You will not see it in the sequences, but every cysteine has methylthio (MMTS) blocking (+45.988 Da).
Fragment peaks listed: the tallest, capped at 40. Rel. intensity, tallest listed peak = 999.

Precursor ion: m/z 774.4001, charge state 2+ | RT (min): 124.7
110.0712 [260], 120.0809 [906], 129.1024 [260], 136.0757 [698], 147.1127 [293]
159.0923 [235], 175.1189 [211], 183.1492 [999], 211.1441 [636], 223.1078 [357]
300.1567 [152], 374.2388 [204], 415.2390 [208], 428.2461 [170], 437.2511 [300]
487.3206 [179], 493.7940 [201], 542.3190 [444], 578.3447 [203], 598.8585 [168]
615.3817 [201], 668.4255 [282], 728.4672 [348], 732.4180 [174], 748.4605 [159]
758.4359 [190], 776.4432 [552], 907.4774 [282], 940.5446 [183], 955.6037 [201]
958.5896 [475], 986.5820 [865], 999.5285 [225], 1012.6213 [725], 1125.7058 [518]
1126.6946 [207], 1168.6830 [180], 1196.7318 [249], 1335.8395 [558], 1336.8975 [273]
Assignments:
y(1) +K: 147.1127
y(8): 999.5285
y(1)-18: 129.1024
F immonium: 120.0809
Y immonium: 136.0757
W immonium: 159.0923
Top candidate: QSFWGYFLMLQK
Confidence in the match: possible, 50%
Competing matches: something else, possible, 50%
Neutral mass: 1546.786 Da

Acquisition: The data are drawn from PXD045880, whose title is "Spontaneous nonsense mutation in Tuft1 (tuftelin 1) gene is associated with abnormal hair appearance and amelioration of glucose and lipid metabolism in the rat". The sample was sourced from Rattus norvegicus. Conditions of this sample: strain: BXH6 recombinant inbred; material: liver; genotype: Tuft1 nonsense mutant. Proteins were proteolysed with trypsin. Mass spectrometer: Orbitrap Exploris 480. Fragmentation method: HCD.